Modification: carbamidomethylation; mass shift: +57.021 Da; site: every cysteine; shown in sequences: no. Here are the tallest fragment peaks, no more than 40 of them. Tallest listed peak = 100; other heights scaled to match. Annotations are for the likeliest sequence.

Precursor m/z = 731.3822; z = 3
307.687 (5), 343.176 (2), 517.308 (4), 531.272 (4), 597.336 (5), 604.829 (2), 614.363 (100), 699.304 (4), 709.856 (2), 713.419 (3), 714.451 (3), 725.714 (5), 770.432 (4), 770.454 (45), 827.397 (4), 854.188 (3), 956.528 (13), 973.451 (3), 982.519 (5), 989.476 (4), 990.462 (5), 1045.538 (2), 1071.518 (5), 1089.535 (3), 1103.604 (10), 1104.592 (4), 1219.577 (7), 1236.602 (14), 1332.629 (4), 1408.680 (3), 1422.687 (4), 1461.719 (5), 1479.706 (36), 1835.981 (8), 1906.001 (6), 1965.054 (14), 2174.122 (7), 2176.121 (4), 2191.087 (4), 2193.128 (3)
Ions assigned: {"y(4)": 517.308, "y(5)": 614.363, "y(5)++": 307.687, "y(6)": 713.419, "y(7)": 770.454, "y(8)": 956.528, "y(9)": 1103.604, "y(15)": 1835.981, "y(17)++": 982.519, "b(7)": 699.304, "b(8)": 827.397, "b(9)": 990.462, "b(10)": 1089.535, "b(11)": 1236.602, "b(12)": 1422.687, "b(13)": 1479.706, "y(5)-NH3": 597.336, "b(9)-NH3": 973.451, "b(10)-H2O": 1071.518, "b(11)-NH3": 1219.577, "b(13)-H2O": 1461.719, "p-NH3+++": 725.714, "internal-WGV": 343.176}
Candidates, best first:
1) NNGAQ[Deamidated]VNKYVFWGVPITQR	toss-up, 50%
2) NNGAQVN[Deamidated]KYVFWGVPITQR	toss-up, 40%
3) NN[Deamidated]GAQVNKYVFWGVPITQR	long shot, 5%
Precursor neutral mass: 2191.125 Da

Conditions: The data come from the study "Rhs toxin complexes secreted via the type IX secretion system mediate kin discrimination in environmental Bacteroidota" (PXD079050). The sample material stems from Chryseobacterium nematophagum. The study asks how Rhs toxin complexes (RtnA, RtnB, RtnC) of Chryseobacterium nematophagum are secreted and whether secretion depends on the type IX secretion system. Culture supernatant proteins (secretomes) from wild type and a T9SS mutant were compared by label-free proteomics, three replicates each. Sample details: material: culture supernatant (secreted proteins); genotype: wild type; time: overnight culture; extract: TCA precipitation. Digestion protease: trypsin. Spectrometer: timsTOF HT.